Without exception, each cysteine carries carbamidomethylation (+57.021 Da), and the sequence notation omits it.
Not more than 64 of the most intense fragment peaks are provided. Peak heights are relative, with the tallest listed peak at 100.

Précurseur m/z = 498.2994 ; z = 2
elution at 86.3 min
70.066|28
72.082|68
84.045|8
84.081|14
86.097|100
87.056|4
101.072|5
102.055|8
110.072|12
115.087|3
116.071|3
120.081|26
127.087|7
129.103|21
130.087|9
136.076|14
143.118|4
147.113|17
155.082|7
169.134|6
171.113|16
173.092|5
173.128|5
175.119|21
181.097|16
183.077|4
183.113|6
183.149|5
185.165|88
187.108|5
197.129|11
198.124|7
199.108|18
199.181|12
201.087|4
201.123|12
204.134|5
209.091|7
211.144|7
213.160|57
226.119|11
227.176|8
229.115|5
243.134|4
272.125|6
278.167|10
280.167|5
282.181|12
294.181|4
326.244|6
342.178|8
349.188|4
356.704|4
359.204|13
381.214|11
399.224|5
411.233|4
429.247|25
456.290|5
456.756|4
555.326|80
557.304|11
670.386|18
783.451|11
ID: VLLDPVPSR
ID confidence: 90%
Chemical formula: C45H78N12O13
Matched intensity: 56%
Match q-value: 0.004
Taxon: Caenorhabditis elegans
Precursor neutral mass: 994.584 Da
Order not fixed by the main ion series: V1-L2, P5-V6, P7-S8
Peak assignments: 175.119 y1; 359.204 y3; 555.326 y5; 278.167 y5++; 213.160 b2; 326.244 b3; 342.178 y3-NH3; 185.165 a2; 169.134 int PV-CO; 197.129 int PV; 199.181 int LL-CO; 227.176 int LL; 294.181 int PVP; 381.214 int PVPS; 70.066 imm(P); 72.082 imm(V); 86.097 imm(L/I)

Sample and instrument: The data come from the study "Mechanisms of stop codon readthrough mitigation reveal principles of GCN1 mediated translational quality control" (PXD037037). Organisms in this study: Caenorhabditis elegans and Homo sapiens. The protease here was trypsin. The mass spectrometer used was Q Exactive HF, with HCD as the fragmentation method.